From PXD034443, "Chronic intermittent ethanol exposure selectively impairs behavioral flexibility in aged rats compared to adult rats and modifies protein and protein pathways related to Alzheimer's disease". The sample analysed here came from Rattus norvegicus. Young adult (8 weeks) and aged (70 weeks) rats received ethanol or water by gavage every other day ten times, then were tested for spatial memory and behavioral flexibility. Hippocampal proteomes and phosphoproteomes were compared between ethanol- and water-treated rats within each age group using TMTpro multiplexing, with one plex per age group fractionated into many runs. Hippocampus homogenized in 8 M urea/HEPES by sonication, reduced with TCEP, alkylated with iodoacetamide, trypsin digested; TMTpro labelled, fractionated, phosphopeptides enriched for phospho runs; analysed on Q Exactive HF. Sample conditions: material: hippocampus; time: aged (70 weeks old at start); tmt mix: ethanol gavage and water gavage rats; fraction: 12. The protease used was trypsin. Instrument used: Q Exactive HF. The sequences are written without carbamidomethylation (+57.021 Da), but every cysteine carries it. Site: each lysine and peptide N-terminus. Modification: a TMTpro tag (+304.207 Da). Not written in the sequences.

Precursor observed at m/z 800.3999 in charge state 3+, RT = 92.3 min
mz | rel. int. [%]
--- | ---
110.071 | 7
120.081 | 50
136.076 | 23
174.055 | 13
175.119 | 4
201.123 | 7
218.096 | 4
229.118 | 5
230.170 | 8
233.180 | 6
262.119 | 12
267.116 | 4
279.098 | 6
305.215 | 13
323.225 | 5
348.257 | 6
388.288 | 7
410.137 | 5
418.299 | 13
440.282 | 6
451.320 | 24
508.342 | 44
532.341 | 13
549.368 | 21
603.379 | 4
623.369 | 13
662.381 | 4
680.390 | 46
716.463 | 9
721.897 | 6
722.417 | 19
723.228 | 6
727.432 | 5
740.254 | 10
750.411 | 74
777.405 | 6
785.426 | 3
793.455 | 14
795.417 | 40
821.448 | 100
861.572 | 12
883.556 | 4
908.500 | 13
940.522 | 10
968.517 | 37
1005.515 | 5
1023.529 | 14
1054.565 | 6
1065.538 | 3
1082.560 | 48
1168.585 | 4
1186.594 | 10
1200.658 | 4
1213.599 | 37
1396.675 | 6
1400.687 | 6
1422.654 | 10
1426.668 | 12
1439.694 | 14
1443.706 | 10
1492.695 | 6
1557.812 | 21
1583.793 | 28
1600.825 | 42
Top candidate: LNW[Dioxidation]AFNMYDLDGDGK [0.90]
Calculated mass: 2398.1760 Da
Precursor mass error: +0.8 ppm
Matched intensity: 70%
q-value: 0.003
Protein match: Visinin-like protein 1 (Vsnl1, P62762)
Residues: 101-115
Protein's organism: Rattus norvegicus
Measured neutral mass: 2398.178 Da
Residues whose order the peaks leave open: none
Annotated peaks: b4 (821.448), b3 (750.411), Imm-F (120.081), b6 (1082.560), y4 (680.390), y2 (508.342), y5 (795.417), b7 (1213.599), b5 (968.517), y1 (451.320), Imm-Y (136.076), a3 (722.417), y7 (1023.529), a4 (793.455), y3 (623.369), b1 (418.299), y6 (908.500), b2 (532.341), cleaved tag (305.215), internal-FN (262.119), a5 (940.522), y8 (1186.594), internal-DL-CO (201.123), y5-H2O (777.405), a6 (1054.565), internal-YD (279.098), y7-H2O (1005.515), internal-DL (229.118), internal-MYD (410.137), y4-H2O (662.381), y8-H2O (1168.585), b6-NH3 (1065.538)